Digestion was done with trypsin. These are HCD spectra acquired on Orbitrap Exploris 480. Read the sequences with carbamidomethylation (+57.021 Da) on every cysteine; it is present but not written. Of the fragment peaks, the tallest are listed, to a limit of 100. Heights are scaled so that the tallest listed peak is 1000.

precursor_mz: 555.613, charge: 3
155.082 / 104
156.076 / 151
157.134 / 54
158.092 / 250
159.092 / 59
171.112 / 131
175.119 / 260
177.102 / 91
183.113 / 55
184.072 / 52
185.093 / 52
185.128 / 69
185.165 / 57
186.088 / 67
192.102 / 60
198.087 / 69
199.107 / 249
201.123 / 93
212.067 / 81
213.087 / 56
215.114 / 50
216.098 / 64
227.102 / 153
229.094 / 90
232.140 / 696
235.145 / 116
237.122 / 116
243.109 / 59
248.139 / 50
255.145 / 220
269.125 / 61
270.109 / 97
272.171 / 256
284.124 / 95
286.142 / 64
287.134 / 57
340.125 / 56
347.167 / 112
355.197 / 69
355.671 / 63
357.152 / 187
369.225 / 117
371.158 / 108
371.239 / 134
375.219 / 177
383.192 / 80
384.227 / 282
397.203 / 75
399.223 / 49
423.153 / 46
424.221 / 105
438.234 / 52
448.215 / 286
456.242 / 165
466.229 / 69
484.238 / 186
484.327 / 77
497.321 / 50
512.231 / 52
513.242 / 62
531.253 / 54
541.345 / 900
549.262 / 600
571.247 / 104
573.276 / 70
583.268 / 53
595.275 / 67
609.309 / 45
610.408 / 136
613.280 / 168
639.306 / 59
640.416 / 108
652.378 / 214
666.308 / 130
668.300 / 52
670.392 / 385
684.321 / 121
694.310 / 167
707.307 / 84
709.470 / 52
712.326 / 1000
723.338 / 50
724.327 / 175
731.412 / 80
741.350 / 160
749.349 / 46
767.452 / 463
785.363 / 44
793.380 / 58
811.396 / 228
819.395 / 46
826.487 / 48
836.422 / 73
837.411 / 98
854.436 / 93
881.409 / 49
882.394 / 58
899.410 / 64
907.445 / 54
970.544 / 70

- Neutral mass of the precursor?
  The m/z less the proton mass (1.00728), all multiplied by 3, is 1663.817 Da.

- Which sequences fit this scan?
  NNQVDLGLVYTTDGR (prob. 0.99)

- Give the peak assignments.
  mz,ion
158.092,y1-NH3
175.119,y1
212.067,b2-NH3
215.114,y2-NH3
216.098,y4-NH3^2+
229.094,b2
232.140,y2
286.142,internal DLG
340.125,b3-NH3
347.167,y3
357.152,b3
399.223,internal DLGL
448.215,y4
456.242,internal QVDL
531.253,y5-H2O
549.262,y5
571.247,b5
694.310,y6-H2O
712.326,y6
723.338,b7-H2O
724.327,b7-NH3
741.350,b7
793.380,y7-H2O
811.396,y7
836.422,b8-H2O
837.411,b8-NH3
854.436,b8
907.445,y8-NH3

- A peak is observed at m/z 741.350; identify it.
  The ion observed at m/z 741.350 is b7. It represents the first 7 residues (NNQVDLG), charge 1+.

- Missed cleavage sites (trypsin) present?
  It has none.

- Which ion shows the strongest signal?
  For m/z 712.326, the assignment is y6: the last 6 residues (YTTDGR), charge 1+.